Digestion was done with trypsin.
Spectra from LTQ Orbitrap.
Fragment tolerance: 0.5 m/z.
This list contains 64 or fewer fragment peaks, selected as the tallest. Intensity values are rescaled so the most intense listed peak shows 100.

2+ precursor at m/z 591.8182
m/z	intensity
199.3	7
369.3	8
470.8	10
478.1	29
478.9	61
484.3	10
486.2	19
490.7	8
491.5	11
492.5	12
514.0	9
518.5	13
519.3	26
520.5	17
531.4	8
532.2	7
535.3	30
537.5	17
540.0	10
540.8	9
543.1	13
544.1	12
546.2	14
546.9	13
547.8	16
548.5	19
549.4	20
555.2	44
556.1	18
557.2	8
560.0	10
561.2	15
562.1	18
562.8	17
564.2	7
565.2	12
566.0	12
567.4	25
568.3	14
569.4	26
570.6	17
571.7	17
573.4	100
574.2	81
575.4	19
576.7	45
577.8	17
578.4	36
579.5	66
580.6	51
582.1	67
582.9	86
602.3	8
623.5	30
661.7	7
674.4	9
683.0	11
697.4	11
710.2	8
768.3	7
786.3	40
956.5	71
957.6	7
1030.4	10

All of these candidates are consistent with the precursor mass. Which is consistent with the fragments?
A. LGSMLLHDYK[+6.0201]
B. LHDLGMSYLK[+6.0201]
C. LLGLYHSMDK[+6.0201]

Option C.

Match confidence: firm
Fragment ions: 199.3 -> a2+ | 369.3 -> a4+ | 478.9 -> y8++ | 486.2 -> y4+ | 535.3 -> y9++ | 582.9 -> p-H2O++ | 623.5 -> y5+ | 697.4 -> b6+ | 768.3 -> y6-H2O+ | 786.3 -> y6+ | 956.5 -> y8+ | 957.6 -> y8+ isotope | 1030.4 -> b9+